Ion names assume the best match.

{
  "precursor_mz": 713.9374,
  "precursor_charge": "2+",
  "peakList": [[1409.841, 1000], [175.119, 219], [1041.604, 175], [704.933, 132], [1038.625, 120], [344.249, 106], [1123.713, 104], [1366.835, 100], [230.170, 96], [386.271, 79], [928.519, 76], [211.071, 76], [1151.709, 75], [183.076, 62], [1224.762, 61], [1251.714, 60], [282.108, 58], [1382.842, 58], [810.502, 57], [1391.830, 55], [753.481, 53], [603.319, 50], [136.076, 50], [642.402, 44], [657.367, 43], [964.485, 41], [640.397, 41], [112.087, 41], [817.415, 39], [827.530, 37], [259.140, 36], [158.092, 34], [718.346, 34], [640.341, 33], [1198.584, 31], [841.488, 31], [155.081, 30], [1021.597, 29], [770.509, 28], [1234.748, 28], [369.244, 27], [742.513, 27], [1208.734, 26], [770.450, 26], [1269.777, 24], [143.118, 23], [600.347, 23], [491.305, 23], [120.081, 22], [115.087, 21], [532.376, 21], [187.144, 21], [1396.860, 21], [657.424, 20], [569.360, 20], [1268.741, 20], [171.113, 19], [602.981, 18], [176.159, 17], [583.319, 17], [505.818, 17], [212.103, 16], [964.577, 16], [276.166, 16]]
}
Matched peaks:
ion	m/z
y1	175.119
y2	276.166
y6	600.347
y7	657.367
y8	770.450
y9	841.488
y10	928.519
y11	1041.604
b1	386.271
b4	657.424
b5	770.509
b6	827.530
b8++	491.305
b9	1038.625
b10	1151.709
y1-NH3	158.092
y2-NH3	259.140
y6-NH3	583.319
y7-NH3	640.341
b3-NH3	569.360
b4-NH3	640.397
b5-NH3	753.481
b6-NH3	810.502
b8-NH3	964.577
b9-NH3	1021.597
b11-H2O	1234.748
a5	742.513
a10	1123.713
p-H2O++	704.933
internal GPG	212.103
imm R-NH3	112.087
whole tag	230.170
Candidate peptides:
#1 [TMT6plex]-RLSALGPGGLTR: 0.99
Modified residues: a TMT 6/10/11-plex tag on the N-terminus
Molecular formula: C59[13C]4H112N19[15N]O17
Calculated monoisotopic mass: 1425.8619 Da
Precursor mass error: -1.1 ppm
Matched intensity: 44%
Backbone bonds with an ion: 10 of 11
Protein: DNA-directed RNA polymerase subunit beta (rpoB, Q932F8)
Neutral mass: 1425.860 Da

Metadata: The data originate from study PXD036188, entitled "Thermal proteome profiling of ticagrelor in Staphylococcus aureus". Species sampled: Staphylococcus aureus. Recorded for this sample: tmt mix: ticagrelor doses and temperatures (2D thermal proteome profiling). Digestion was done with trypsin. Instrument: Q Exactive.